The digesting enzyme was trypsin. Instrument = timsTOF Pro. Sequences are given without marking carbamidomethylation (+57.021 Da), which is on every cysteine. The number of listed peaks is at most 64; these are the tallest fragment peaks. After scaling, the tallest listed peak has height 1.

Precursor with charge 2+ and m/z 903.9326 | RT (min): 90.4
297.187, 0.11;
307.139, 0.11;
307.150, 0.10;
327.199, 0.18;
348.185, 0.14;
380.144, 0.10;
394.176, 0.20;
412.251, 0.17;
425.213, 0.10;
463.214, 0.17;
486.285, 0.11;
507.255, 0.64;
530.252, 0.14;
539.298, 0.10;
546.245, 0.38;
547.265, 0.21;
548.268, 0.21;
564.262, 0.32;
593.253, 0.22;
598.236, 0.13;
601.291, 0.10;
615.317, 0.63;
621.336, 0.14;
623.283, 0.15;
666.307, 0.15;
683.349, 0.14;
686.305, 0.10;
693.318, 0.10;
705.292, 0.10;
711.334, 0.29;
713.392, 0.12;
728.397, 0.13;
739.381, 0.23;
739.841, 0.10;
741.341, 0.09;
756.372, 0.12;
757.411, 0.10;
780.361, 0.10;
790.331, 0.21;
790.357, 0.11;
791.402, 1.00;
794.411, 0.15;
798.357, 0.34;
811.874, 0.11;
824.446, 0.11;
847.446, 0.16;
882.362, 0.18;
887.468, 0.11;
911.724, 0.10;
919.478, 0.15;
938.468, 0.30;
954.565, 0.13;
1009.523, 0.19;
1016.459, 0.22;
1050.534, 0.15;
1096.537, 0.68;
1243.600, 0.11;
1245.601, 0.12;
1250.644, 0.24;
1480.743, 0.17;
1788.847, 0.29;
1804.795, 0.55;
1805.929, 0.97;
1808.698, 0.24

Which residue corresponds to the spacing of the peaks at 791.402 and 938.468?
Delta = 147.066; match: phenylalanine (F) (residue mass 147.068).

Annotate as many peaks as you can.
307.139 y2, 348.185 b3, 380.144 internal-YDT, 394.176 y3, 463.214 b4, 507.255 y4, 546.245 b5-18, 564.262 b5, 693.318 b6-18, 711.334 b6, 780.361 b7-18, 791.402 y7, 798.357 b7, 811.874 y14(2+), 938.468 y8, 1016.459 b9, 1096.537 y10, 1243.600 y11

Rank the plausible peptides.
1. ALYDTFSAFGNILSCK (99%)

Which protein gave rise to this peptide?
Polyadenylate-binding protein 1 (PABPC1, P61286), residues 114 to 129; the same sequence is also encoded elsewhere (other genes: 2).